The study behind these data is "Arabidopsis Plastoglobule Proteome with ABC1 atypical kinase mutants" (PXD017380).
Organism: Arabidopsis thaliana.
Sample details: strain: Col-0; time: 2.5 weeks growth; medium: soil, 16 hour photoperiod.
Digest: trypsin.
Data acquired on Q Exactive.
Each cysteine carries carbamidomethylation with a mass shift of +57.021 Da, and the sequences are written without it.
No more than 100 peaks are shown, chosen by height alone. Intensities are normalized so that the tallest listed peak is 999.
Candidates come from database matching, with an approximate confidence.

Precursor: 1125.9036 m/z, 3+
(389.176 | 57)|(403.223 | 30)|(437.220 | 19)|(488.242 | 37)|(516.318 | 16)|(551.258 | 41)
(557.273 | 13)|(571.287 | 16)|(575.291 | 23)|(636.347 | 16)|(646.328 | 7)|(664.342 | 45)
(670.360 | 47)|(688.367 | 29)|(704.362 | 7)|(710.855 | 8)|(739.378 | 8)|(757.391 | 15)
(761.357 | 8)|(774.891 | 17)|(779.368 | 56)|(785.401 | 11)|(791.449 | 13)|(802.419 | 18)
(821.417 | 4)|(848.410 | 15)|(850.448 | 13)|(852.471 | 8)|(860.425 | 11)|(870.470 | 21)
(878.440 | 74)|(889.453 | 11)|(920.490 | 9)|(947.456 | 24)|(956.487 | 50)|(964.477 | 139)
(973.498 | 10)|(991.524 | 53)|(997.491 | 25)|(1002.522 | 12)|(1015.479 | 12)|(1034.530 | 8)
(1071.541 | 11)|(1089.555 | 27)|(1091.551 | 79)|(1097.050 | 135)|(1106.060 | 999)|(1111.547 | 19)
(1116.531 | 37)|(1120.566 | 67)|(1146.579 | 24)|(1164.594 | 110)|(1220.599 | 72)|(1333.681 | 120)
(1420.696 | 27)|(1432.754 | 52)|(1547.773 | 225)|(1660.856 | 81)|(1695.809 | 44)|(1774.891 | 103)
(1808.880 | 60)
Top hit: unassigned
Measured neutral mass: 3374.689 Da